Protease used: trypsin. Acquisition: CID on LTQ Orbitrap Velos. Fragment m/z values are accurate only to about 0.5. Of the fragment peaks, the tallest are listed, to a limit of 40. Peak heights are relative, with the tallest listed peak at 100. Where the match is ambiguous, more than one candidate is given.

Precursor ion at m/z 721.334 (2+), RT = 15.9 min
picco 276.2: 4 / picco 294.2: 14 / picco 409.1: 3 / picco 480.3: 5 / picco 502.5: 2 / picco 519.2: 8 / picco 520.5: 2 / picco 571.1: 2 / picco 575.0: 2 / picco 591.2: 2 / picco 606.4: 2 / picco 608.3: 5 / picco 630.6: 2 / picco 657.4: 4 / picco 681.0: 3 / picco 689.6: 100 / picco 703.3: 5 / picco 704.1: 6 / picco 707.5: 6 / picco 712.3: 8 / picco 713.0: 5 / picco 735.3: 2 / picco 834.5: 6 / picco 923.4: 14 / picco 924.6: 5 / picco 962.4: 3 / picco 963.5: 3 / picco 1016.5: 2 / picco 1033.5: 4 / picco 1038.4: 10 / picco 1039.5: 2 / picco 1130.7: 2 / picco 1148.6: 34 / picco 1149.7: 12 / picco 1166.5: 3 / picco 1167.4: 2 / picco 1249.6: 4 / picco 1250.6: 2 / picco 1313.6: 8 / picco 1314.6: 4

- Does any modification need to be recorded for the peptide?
  Yes - oxidation on M11.

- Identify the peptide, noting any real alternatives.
  KFQDSEVQADM[Oxidation]K
Probability correct: 99%
Also possible: none found

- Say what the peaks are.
  y2	294.2
y3	409.1
y4	480.3
y5	608.3
y8	923.4
y9	1038.4
y10	1166.5
y11	1313.6
y11^2+	657.4
b4	519.2
b6	735.3
b7	834.5
b8	962.4
b9	1033.5
b10	1148.6
y5-17	591.2
b9-17	1016.5
precursor-18^2+	712.3
y8 iso1	924.6
y9 iso1	1039.5
b10 iso1	1149.7
y10 iso1	1167.4
y11 iso1	1314.6

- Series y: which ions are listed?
  y2, y3, y4, y5, y8, y9, y10 and y11.

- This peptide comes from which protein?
  Heat shock 70 kDa protein (BN1708_002027, A0A0G4KHF8), residues 78 to 89; it is shared, with other genes numbering 4.

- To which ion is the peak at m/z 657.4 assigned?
  The ion y11^2+ accounts for m/z 657.4: the last 11 residues (FQDSEVQADMK), charge 2+.

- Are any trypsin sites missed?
  1, C-terminal to K1.